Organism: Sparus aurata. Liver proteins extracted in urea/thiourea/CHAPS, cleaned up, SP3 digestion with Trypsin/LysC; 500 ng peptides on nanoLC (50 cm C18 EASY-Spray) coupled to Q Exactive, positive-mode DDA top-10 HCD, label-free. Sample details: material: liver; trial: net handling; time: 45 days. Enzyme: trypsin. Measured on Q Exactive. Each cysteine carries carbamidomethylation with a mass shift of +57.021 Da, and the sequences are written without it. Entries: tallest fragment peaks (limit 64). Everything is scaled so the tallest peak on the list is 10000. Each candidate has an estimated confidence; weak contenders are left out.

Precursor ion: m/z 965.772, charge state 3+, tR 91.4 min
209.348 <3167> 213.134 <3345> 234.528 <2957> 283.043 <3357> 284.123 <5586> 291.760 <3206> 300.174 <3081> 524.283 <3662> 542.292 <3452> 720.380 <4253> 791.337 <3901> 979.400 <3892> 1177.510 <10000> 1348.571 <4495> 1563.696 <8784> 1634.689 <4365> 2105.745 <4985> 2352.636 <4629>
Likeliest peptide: TGLQAAPADLCYAGPEDVACDVCTGRK
Confidence: uncertain, 60%
Could also be: none found
Annotation:
209.348 <3167>[?] 213.134 <3345>[?] 234.528 <2957>[?] 283.043 <3357>[?] 284.123 <5586>[int(PAD)] 291.760 <3206>[?] 300.174 <3081>[?] 524.283 <3662>[b6-H2O] 542.292 <3452>[b6] 720.380 <4253>[y6] 791.337 <3901>[?] 979.400 <3892>[?] 1177.510 <10000>[y21(2+)] 1348.571 <4495>[?] 1563.696 <8784>[y14] 1634.689 <4365>[?] 2105.745 <4985>[?] 2352.636 <4629>[?]